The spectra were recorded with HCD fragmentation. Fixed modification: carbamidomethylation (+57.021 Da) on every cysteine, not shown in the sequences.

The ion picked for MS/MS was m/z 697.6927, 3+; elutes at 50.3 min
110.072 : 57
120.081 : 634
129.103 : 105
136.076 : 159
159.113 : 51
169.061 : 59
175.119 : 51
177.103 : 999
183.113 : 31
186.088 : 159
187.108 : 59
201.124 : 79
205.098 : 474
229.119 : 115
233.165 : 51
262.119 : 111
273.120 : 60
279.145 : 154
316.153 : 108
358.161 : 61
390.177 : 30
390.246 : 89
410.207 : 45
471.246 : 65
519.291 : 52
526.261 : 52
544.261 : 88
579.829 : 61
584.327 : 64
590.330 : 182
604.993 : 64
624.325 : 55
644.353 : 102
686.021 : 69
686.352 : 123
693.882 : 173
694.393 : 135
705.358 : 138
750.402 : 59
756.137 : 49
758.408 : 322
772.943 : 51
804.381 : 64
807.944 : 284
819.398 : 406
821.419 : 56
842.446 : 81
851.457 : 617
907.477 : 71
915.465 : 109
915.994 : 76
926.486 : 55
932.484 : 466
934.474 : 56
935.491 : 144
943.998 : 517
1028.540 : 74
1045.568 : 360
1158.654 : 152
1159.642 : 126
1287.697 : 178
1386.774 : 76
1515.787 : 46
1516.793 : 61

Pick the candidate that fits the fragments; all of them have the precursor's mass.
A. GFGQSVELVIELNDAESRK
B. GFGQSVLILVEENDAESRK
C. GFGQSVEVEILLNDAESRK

Chosen: C (GFGQSVEVEILLNDAESRK). Matched b and y ions by option: 17 for A, 14 for B and 22 for C.

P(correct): 0.99
Ion assignments:
m/z 120.081: imm. F
m/z 129.103: y1-H2O
m/z 159.113: SV-CO internal
m/z 177.103: a2
m/z 186.088: GQ internal
m/z 187.108: SV internal
m/z 201.124: VE-CO internal
m/z 205.098: b2
m/z 229.119: VE internal
m/z 262.119: b3
m/z 273.120: GQS internal
m/z 316.153: SVE internal
m/z 358.161: EVE internal
m/z 390.177: b4
m/z 390.246: y3
m/z 410.207: y7(2+)
m/z 471.246: EVEI internal
m/z 519.291: y4
m/z 579.829: y10(2+)
m/z 590.330: y5
m/z 644.353: y11(2+)
m/z 693.882: y12(2+)
m/z 705.358: y6
m/z 758.408: y13(2+)
m/z 804.381: b8
m/z 807.944: y14(2+)
m/z 819.398: y7
m/z 842.446: y15-H2O(2+)
m/z 851.457: y15(2+)
m/z 915.465: y8-NH3
m/z 932.484: y8
m/z 935.491: y17-NH3(2+)
m/z 943.998: y17(2+)
m/z 1028.540: y9-NH3
m/z 1045.568: y9
m/z 1158.654: y10
m/z 1287.697: y11
m/z 1386.774: y12